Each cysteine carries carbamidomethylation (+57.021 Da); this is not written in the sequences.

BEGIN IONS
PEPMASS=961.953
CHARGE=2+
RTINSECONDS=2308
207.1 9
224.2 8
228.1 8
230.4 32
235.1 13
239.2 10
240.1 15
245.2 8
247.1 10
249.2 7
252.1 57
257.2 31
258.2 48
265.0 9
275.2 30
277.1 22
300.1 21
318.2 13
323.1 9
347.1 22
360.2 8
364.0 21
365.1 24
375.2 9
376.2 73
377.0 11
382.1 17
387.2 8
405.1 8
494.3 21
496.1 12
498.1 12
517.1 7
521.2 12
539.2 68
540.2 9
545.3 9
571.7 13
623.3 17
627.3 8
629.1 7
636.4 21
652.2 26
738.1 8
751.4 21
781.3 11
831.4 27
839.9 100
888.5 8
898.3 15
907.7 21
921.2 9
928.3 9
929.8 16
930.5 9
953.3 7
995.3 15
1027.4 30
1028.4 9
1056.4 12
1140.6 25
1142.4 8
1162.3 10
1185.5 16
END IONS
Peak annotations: 275.2 -> y2, 376.2 -> y3, 539.2 -> y4, 652.2 -> y5, 781.3 -> y6, 928.3 -> y7, 1056.4 -> y8, 1185.5 -> y9, 839.9 -> y13++, 888.5 -> y14++, 245.2 -> b2, 382.1 -> b3, 496.1 -> b4, 738.1 -> b6, 995.3 -> b8, 1142.4 -> b9, 571.7 -> b9++, 636.4 -> b10++, 257.2 -> y2-H2O, 521.2 -> y4-H2O, 228.1 -> b2-NH3, 364.0 -> b3-H2O, 377.0 -> y3 iso1, 540.2 -> y4 iso1
Candidate: M[Oxidation]PHNLEEQFEIYTQK, probability 0.99
Mods: oxidation on M1; Chemical formula: C85H127N21O28S; Explained intensity: 46%; Bond coverage: 12 of 14; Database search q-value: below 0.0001; Source protein: Pyruvate dehydrogenase E1 component subunit alpha (pdhA, P21881); Location: 354-368; Measured neutral mass: 1921.891 Da

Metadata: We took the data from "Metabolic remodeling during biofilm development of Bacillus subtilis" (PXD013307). Material from Bacillus subtilis subsp. subtilis NCIB 3610 = ATCC 6051 = DSM 10 was analysed. The proteins were cleaved with trypsin. Tandem mass spectra were obtained by HCD. Fragment m/z values are accurate only to about 0.5.